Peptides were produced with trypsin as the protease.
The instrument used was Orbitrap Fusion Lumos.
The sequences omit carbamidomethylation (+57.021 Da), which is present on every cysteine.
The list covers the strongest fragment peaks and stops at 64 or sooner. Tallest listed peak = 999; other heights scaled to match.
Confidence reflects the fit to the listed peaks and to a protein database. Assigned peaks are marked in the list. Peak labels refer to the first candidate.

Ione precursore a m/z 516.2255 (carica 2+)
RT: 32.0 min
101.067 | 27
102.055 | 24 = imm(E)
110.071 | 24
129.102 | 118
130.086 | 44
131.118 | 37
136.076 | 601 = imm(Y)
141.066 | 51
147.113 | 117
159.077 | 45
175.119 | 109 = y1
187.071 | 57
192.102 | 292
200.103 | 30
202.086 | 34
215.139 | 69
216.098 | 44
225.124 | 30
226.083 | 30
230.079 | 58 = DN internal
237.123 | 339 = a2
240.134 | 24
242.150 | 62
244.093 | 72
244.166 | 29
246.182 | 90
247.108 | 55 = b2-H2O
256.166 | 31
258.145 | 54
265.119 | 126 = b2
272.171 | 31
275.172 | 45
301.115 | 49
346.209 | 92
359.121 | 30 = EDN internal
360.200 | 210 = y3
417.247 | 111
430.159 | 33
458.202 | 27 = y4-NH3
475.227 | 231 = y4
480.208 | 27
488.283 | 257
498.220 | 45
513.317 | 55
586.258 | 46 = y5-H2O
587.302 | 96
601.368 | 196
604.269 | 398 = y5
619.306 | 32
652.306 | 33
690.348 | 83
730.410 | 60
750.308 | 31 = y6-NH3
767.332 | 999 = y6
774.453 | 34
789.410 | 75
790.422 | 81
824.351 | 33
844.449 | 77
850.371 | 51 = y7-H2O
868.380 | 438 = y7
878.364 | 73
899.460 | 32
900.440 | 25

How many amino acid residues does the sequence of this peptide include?
Length: 8 residues.

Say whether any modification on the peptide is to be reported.
None.

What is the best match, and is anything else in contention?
{"YTYEDNAR": 0.99}
Probable co-eluting peptide: ADNELAAAQK, charge 2, m/z 515.76; its peaks: y1 147.11, b2 187.07, y2 275.17, b3 301.12, y3 346.21, y4 417.25, b4 430.16, y5 488.28, y6 601.37, y7 730.41, y8 844.45